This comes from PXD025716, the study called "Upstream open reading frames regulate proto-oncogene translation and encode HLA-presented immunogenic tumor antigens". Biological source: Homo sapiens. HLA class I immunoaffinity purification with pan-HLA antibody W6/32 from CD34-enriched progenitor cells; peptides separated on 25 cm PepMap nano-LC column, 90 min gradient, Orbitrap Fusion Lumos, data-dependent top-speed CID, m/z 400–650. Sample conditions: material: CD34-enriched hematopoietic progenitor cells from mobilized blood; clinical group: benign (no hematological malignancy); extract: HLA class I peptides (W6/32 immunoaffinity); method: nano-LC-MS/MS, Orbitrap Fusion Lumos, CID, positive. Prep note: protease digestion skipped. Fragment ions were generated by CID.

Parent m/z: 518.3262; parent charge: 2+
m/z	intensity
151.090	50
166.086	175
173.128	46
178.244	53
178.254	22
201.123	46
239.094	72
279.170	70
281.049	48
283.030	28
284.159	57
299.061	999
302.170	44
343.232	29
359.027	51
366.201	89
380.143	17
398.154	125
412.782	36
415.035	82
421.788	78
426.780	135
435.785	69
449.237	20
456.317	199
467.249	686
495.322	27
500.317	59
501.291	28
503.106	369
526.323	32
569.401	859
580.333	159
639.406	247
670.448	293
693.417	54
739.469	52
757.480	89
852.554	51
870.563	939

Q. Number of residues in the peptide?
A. 9 amino acid residues.

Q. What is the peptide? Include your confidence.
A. {"KTLLLTSLF": 0.99}

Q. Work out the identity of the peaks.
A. y1 at 166.086 | y2 at 279.170 | y3 at 366.201 | y4 at 467.249 | y5 at 580.333 | y6 at 693.417 | b3 at 343.232 | b4 at 456.317 | b5 at 569.401 | b6 at 670.448 | b7 at 757.480 | b8 at 870.563 | b8^2 at 435.785 | y4-H2O at 449.237 | b7-H2O at 739.469 | b8-H2O at 852.554 | b8-H2O^2 at 426.780 | int(SL-CO) at 173.128 | int(SL) at 201.123 | int(LTS-H2O) at 284.159 | int(LTS) at 302.170

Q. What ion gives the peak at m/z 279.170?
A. Ion: y2. m/z: 279.170. Corresponds to the last 2 residues (LF), charge 1+.